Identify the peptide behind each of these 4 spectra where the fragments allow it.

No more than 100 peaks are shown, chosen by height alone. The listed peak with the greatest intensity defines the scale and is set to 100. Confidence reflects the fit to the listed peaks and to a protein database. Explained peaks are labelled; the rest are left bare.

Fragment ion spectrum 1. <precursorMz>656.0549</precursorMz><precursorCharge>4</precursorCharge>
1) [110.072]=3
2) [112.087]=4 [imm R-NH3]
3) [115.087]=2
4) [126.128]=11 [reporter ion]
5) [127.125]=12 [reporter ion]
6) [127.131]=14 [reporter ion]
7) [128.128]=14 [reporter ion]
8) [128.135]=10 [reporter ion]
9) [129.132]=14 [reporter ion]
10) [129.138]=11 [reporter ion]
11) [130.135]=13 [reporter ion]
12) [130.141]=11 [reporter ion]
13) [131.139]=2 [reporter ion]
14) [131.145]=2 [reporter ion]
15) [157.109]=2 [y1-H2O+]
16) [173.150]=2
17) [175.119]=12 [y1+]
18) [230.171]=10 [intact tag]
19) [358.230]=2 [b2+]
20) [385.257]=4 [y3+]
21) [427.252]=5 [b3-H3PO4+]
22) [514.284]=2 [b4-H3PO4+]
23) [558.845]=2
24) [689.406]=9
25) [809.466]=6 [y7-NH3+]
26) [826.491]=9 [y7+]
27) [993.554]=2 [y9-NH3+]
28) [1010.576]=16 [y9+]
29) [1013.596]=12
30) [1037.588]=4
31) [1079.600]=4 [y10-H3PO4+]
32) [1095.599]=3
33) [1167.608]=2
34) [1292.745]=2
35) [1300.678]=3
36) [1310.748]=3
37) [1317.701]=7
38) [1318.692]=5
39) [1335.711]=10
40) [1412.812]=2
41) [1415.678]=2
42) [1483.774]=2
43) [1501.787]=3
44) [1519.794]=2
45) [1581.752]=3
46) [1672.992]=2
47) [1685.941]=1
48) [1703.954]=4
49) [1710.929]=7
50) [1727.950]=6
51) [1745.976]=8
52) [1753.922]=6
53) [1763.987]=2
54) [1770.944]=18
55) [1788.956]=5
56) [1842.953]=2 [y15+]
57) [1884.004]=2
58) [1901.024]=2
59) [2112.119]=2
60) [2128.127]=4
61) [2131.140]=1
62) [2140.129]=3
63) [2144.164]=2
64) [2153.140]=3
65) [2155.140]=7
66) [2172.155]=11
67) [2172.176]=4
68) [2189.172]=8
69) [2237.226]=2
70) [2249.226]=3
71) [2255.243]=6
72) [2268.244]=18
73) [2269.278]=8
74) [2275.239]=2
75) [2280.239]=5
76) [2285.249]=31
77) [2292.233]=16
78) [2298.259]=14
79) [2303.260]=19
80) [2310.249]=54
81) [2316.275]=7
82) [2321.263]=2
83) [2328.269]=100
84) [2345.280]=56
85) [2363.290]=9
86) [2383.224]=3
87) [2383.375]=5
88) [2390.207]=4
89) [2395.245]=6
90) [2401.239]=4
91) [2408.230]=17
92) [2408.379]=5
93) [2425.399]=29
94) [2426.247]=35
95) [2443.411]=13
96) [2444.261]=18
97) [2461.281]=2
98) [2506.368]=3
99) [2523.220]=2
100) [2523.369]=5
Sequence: [+229.1629]-GAS[+79.9663]SS[+79.9663]PQRRQS[+79.9663]PSPSTRPIR
Chance of being right: 0.70
Alternative assignments: [+229.1629]-GASS[+79.9663]S[+79.9663]PQRRQS[+79.9663]PSPSTRPIR, 0.15
Localization is not certain.

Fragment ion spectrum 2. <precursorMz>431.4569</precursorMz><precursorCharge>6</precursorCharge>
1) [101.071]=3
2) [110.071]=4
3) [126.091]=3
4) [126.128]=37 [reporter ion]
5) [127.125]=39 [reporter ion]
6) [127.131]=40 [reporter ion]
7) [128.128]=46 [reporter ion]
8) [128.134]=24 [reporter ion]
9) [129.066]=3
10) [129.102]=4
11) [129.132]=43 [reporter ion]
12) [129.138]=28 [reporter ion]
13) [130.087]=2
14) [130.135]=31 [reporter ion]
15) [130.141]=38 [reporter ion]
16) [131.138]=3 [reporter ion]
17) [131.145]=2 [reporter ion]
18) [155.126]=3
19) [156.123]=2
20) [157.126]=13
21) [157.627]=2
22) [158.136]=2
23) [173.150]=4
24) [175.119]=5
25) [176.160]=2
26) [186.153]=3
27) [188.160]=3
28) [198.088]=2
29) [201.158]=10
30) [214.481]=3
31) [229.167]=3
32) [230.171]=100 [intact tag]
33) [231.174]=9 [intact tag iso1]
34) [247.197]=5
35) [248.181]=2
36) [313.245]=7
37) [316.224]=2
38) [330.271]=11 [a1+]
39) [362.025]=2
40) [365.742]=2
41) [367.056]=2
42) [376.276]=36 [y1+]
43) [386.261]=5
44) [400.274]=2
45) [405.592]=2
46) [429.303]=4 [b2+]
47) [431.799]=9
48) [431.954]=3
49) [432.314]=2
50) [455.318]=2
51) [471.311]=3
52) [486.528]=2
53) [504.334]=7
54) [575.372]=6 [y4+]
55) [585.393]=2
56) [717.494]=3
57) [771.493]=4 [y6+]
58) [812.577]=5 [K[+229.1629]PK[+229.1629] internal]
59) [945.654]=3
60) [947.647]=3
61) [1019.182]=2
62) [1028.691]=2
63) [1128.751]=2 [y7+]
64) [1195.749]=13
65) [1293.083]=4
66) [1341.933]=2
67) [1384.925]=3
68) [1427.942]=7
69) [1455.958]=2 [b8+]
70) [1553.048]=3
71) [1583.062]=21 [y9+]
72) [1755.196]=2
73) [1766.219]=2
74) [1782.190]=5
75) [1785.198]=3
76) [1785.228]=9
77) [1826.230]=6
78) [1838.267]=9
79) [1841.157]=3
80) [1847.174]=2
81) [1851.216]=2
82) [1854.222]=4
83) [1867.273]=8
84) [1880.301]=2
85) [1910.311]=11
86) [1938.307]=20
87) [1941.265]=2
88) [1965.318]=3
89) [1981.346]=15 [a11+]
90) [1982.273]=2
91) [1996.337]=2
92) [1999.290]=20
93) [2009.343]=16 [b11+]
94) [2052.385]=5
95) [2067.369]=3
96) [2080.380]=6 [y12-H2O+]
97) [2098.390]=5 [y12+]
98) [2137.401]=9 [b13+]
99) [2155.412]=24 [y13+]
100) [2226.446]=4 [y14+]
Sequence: [+229.1629]-KAGGTK[+229.1629]PK[+229.1629]K[+229.1629]PVGAAK[+229.1629]
Chance of being right: 0.80
Alternative assignments: K[+229.1629]AGGTK[+229.1629]PK[+229.1629]K[+229.1629]PVGAAK[+229.1629], 0.10
Localization is not certain.

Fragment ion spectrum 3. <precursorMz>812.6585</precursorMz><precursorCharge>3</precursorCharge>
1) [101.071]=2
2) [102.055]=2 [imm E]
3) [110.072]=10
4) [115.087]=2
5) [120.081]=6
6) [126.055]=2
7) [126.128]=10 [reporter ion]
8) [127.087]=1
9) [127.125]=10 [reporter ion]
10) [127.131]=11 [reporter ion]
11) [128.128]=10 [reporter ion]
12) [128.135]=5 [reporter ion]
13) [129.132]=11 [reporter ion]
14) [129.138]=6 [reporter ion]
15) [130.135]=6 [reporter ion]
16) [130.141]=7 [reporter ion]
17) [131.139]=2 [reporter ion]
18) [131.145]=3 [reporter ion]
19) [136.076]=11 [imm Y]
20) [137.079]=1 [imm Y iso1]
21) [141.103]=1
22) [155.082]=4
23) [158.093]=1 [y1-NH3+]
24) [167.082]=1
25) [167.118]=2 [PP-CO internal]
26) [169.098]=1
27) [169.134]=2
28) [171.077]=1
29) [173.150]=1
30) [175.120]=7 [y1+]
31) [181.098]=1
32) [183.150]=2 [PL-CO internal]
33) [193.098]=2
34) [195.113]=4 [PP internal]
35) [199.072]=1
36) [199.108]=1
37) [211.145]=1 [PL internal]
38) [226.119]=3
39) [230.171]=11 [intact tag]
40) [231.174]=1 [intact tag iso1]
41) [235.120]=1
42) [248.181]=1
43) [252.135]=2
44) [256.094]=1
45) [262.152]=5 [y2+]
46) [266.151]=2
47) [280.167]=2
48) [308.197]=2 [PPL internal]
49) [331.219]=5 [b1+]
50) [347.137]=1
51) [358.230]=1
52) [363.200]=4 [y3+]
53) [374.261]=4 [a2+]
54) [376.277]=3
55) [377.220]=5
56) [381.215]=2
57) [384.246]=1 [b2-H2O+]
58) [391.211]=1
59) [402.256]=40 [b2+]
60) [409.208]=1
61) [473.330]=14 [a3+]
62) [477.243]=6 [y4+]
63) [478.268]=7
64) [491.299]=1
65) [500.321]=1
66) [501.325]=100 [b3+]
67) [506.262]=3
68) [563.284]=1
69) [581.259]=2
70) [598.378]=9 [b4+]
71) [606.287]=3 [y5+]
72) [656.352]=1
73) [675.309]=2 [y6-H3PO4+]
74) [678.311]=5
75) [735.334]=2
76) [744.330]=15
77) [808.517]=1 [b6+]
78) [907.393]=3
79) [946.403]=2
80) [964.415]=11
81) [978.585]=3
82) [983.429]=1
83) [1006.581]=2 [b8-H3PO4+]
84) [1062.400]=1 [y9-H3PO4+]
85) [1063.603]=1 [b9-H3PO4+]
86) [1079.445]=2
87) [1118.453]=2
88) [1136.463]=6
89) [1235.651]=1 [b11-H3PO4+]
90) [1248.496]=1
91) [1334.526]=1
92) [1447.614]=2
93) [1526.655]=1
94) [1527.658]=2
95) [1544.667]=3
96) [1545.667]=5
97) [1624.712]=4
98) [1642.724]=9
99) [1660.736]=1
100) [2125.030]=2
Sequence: [+229.1629]-TAVPPLS[+79.9663]EGDGYS[+79.9663]S[+79.9663]ENTSR
Chance of being right: 0.60
Alternative assignments: [+229.1629]-TAVPPLS[+79.9663]EGDGY[+79.9663]SS[+79.9663]ENTSR, 0.30; [+229.1629]-TAVPPLS[+79.9663]EGDGY[+79.9663]S[+79.9663]SENTSR, 0.10
Localization is not certain.

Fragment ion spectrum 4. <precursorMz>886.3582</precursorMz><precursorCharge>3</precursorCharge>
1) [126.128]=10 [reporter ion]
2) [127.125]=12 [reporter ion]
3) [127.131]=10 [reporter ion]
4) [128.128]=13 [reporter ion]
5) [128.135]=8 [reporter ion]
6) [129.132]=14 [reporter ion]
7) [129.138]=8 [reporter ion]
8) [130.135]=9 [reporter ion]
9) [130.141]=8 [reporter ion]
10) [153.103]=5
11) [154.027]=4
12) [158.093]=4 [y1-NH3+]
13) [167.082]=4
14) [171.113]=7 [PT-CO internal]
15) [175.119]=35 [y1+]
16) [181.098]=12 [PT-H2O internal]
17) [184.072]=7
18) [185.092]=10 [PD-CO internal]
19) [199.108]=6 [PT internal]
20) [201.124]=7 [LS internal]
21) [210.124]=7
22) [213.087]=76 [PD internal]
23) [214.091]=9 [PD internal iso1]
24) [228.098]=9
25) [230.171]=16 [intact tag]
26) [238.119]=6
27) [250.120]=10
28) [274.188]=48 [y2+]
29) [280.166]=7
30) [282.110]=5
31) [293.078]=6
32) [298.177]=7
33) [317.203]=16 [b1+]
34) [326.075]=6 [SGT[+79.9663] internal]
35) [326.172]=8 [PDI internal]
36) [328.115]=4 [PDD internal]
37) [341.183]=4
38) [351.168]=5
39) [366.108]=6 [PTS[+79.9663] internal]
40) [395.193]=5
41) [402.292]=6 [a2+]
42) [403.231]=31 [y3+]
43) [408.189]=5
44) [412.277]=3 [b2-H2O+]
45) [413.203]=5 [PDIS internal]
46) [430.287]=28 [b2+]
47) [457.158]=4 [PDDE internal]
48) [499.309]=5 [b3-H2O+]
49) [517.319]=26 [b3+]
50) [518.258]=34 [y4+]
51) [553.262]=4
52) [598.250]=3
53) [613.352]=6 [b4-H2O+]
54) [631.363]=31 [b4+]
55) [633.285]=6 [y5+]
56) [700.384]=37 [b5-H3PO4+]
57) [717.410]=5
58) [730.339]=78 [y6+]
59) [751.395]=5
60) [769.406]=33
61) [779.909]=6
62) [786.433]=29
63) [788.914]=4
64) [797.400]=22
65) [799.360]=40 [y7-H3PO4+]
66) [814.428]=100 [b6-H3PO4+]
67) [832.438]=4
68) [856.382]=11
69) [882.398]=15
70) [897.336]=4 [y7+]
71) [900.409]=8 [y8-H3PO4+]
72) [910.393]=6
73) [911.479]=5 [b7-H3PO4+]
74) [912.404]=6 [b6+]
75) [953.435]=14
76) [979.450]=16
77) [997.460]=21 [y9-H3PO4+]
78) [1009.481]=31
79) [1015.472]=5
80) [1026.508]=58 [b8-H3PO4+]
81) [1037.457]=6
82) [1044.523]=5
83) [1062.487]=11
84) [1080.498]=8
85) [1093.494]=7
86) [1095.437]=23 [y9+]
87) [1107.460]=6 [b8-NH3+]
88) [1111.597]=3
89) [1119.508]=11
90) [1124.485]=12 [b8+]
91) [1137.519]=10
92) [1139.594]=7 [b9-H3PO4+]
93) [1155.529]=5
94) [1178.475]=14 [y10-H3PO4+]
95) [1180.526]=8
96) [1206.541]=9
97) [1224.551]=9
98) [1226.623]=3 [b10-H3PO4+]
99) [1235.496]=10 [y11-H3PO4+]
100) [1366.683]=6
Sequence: [+229.1629]-SLSNS[+79.9663]NPDISGT[+79.9663]PTS[+79.9663]PDDEVR
Chance of being right: 0.95

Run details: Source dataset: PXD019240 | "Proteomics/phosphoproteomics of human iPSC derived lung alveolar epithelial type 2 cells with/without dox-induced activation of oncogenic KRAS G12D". Source organism: Homo sapiens. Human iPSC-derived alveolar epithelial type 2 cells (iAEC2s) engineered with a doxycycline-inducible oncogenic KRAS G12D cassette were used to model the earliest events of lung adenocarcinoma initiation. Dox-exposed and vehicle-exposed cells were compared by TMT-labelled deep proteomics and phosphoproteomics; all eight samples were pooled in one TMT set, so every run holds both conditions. Proteolysis: trypsin. Source instrument: Q Exactive HF-X. Fragments with a clear isotope pattern were recalculated as singly charged ions.